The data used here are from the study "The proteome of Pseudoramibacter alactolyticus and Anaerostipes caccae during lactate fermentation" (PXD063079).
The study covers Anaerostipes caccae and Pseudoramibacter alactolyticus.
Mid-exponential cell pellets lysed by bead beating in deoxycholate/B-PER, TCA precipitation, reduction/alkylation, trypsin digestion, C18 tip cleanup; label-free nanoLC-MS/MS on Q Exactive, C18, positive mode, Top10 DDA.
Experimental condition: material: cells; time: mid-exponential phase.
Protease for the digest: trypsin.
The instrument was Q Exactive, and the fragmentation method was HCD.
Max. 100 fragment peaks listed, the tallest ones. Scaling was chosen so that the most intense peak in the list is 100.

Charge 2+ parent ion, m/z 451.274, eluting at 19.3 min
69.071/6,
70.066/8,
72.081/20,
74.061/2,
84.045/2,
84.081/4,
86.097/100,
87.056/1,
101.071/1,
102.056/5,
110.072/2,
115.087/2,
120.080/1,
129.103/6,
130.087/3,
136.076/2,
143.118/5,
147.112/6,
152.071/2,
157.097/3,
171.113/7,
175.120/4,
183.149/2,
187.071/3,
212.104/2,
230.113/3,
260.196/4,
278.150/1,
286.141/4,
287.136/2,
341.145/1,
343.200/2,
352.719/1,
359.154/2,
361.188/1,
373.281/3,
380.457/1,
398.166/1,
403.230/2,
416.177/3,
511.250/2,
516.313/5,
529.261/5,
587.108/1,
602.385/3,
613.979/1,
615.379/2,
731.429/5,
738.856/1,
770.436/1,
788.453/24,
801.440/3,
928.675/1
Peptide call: IGETQIIK
How sure: 99%
Runners-up: nothing close
Chemical formula: C40H72N10O13 | Monoisotopic mass: 900.5280 Da | Share of listed intensity explained: 71% | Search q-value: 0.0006 | Taxon: Anaerostipes caccae | Observed mass: 900.533 Da
Assignments:
Imm-T 74.06
Imm-E-18 84.05
Imm-K-17 84.08
Imm-L/I 86.10
Imm-Q 101.07
Imm-E 102.06
y1-18 129.10
y1-17 130.09
a2 143.12
y1 147.11
b2 171.11
internal GE 187.07
internal TQ-18 212.10
internal TQ 230.11
y2 260.20
internal ETQ-18 341.15
internal ETQ 359.15
y3 373.28
internal GETQ 416.18
b5-18 511.25
b5 529.26
y5 602.39
y6 731.43
y7-18 770.44
y7 788.45